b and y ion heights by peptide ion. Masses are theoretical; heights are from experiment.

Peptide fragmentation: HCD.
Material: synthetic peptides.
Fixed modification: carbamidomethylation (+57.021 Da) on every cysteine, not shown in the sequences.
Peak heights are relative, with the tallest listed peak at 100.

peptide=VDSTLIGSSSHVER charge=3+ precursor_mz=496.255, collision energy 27
175.119=4 [y1]
215.103=46 [b2]
302.135=5 [b3]
304.162=5 [y2]
314.164=1 [y5^2]
357.680=4 [y6^2]
401.196=10 [y7^2]
403.182=2 [b4]
403.230=6 [y3]
429.707=59 [y8^2]
486.249=71 [y9^2]
516.266=5 [b5]
540.289=6 [y4]
542.791=37 [y10^2]
593.315=16 [y11^2]
627.321=10 [y5]
636.831=55 [y12^2]
694.344=39 [y13^2]
714.353=13 [y6]
801.385=16 [y7]
858.406=100 [y8]
971.490=35 [y9]
1084.575=5 [y10]

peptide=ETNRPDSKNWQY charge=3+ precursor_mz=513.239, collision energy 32
182.081=100 [y1]
231.098=3 [b2]
310.140=5 [y2]
496.219=3 [y3]
501.242=6 [b4]
521.749=5 [b9^2]
610.262=3 [y4]
614.789=34 [b10^2]
654.310=19 [y10^2]
704.834=10 [y11^2]
713.321=7 [b6]
738.357=2 [y5]
800.353=11 [b7]
825.389=5 [y6]
928.448=5 [b8]
1037.469=3 [y8]

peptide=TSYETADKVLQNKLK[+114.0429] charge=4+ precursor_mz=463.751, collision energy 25
189.087=85 [b2]
261.156=21 [y1]
352.150=4 [b3]
372.722=3 [y5^2]
374.240=15 [y2]
429.264=3 [y6^2]
457.937=5 [y11^3]
478.798=2 [y7^2]
481.193=9 [b4]
498.238=2 [b9^2]
500.951=1 [y12^3]
502.335=7 [y3]
542.846=5 [y8^2]
554.780=1 [b10^2]
555.305=23 [y13^3]
582.241=3 [b5]
584.316=5 [y14^3]
600.359=18 [y9^2]
616.378=14 [y4]
635.878=25 [y10^2]
686.401=100 [y11^2]
744.436=8 [y5]
750.923=50 [y12^2]
768.305=1 [b7]
857.520=6 [y6]
896.400=2 [b8]
956.589=2 [y7]
995.468=2 [b9]

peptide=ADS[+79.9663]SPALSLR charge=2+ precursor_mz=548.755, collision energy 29
175.119=6 [y1]
187.071=12 [b2]
288.203=3 [y2]
328.708=33 [y6^2]
354.070=4 [b3]
372.224=3 [y7^2]
375.235=24 [y3]
488.319=10 [y4]
559.356=16 [y5]
656.409=100 [y6]
743.441=13 [y7]
910.439=7 [y8]

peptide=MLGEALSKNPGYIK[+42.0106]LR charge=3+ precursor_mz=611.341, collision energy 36
175.119=7 [y1]
245.132=11 [b2]
288.203=4 [y2]
302.153=6 [b3]
444.769=9 [y7^2]
458.309=12 [y3]
565.838=3 [y9^2]
571.393=14 [y4]
609.354=3 [y10^2]
701.414=3 [y12^2]
734.456=14 [y5]
791.477=18 [y6]
794.446=7 [y14^2]
850.988=2 [y15^2]
888.530=100 [y7]
944.487=2 [b9]
1002.573=40 [y8]
1130.668=10 [y9]
1217.700=17 [y10]
1330.784=2 [y11]

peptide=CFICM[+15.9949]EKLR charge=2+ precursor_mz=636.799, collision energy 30
175.119=33 [y1]
288.203=9 [y2]
308.106=100 [b2]
416.298=9 [y3]
421.190=35 [b3]
426.707=9 [y6^2]
483.249=22 [y7^2]
545.341=8 [y4]
556.783=12 [y8^2]
692.376=19 [y5]
852.407=83 [y6]
965.491=82 [y7]

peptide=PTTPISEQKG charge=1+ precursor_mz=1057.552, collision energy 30
199.108=4 [b2]
204.134=9 [y2]
300.155=17 [b3]
332.193=7 [y3]
461.235=8 [y4]
510.292=19 [b5]
548.267=41 [y5]
597.324=10 [b6]
726.367=17 [b7]
758.404=100 [y7]
854.425=19 [b8]
859.452=27 [y8]
960.500=8 [y9]
982.520=21 [b9]

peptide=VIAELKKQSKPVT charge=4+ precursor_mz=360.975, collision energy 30
120.066=58 [y1]
213.160=12 [b2]
219.134=3 [y2]
284.197=3 [b3]
316.187=40 [y3]
343.554=3 [y9^3]
394.237=6 [y7^2]
408.255=3 [b11^3]
410.247=13 [y11^3]
413.239=2 [b4]
444.282=6 [y4]
447.942=3 [y12^3]
455.790=13 [b8^2]
458.285=24 [y8^2]
514.827=44 [y9^2]
526.324=4 [b5]
531.314=8 [y5]
563.353=2 [b10^2]
579.348=41 [y10^2]
611.880=8 [b11^2]
614.867=100 [y11^2]
659.372=6 [y6]
787.467=25 [y7]
910.572=4 [b8]
915.562=6 [y8]

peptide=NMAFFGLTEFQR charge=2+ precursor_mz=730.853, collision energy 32
175.119=11 [y1]
246.091=91 [b2]
303.178=5 [y2]
317.128=81 [b3]
450.246=14 [y3]
464.196=9 [b4]
499.259=2 [y8^2]
579.289=10 [y4]
680.336=30 [y5]
793.420=15 [y6]
850.442=91 [y7]
997.510=100 [y8]
1144.579=80 [y9]
1215.616=63 [y10]

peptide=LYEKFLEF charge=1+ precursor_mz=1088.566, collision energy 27
277.155=26 [b2]
406.197=34 [b3]
534.292=30 [b4]
681.361=80 [b5]
683.376=21 [y5]
794.445=100 [b6]
812.419=20 [y6]
923.487=85 [b7]

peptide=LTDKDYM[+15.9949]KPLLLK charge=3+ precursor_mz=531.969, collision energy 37
147.113=76 [y1]
187.144=52 [y3^2]
215.139=25 [b2]
260.197=55 [y2]
292.213=12 [y5^2]
330.166=3 [b3]
356.260=1 [y6^2]
373.281=27 [y3]
429.778=2 [y7^2]
442.197=12 [b7^2]
458.261=4 [b4]
486.365=11 [y4]
511.309=8 [y8^2]
554.771=3 [b9^2]
568.823=6 [y9^2]
573.288=17 [b5]
583.418=100 [y5]
611.313=7 [b10^2]
632.870=23 [y10^2]
667.855=5 [b11^2]
690.384=19 [y11^2]
711.513=25 [y6]
736.351=12 [b6]
740.908=30 [y12^2]
858.548=7 [y7]
883.387=5 [b7]
1011.482=5 [b8]
1021.611=8 [y8]
1108.534=3 [b9]
1136.638=16 [y9]
1221.618=6 [b10]
1264.733=2 [y10]
1334.702=2 [b11]

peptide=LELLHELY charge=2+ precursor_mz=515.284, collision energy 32
182.081=69 [y1]
243.134=100 [b2]
295.165=8 [y2]
303.684=6 [b5^2]
356.218=13 [b3]
368.205=19 [b6^2]
394.221=2 [y6^2]
424.208=3 [y3]
469.302=3 [b4]
561.267=55 [y4]
606.361=71 [b5]
674.351=18 [y5]
735.404=80 [b6]
787.435=47 [y6]
848.488=16 [b7]
916.477=30 [y7]

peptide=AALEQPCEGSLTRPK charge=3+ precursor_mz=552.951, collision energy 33
143.081=17 [b2]
244.166=8 [y2]
256.166=10 [b3]
307.703=1 [y5^2]
351.219=1 [y6^2]
379.730=2 [y7^2]
385.208=4 [b4]
400.267=4 [y3]
501.314=9 [y4]
513.267=3 [b5]
524.266=8 [y9^2]
572.793=100 [y10^2]
614.398=7 [y5]
636.822=11 [y11^2]
701.343=18 [y12^2]
757.885=22 [y13^2]
793.404=5 [y14^2]
887.495=12 [y8]
1047.525=7 [y9]
1144.578=29 [y10]
1272.636=1 [y11]